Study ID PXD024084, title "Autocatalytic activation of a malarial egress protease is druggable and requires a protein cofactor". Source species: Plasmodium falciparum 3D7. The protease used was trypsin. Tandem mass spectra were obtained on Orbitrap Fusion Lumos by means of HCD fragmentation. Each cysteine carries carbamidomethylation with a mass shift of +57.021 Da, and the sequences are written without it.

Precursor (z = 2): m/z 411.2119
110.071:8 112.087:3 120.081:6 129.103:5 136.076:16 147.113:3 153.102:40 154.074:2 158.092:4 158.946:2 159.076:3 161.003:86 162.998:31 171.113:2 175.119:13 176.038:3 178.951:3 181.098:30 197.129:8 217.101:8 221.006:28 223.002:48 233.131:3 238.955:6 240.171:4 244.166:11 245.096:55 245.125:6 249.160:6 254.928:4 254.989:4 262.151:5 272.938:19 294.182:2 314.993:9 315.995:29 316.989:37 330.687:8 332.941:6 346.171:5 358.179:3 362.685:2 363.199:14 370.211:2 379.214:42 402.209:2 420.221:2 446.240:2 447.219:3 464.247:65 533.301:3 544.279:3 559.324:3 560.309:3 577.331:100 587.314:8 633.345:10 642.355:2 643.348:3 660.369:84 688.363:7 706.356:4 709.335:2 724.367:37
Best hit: PM(ox)ITTSR, 99%
Calculated monoisotopic mass: 820.4113 Da
Precursor error: -2.5 ppm
Intensity explained: 52%
Bond coverage: 6 of 6
Protein: MSP7-like protein (PF3D7_1334500, Q8IDY3)
Location: 470-476
Organism: Plasmodium falciparum
Observed mass: 820.409 Da
Matched peaks: 112.09 is R-17 immonium, 158.09 is y_1-17, 175.12 is y_1, 181.10 is b_2-64, 217.10 is a_2, 245.10 is b_2, 245.13 is y_2-17, 262.15 is y_2, 294.18 is b_3-64, 330.69 is y_6-64(2+), 346.17 is y_3-17, 358.18 is b_3, 362.69 is y_6(2+), 363.20 is y_3, 379.21 is p-64(2+), 402.21 is p-18(2+), 446.24 is y_4-18, 447.22 is y_4-17, 464.25 is y_4, 559.32 is y_5-18, 560.31 is y_5-17, 577.33 is y_5, 660.37 is y_6-64, 706.36 is y_6-18, 724.37 is y_6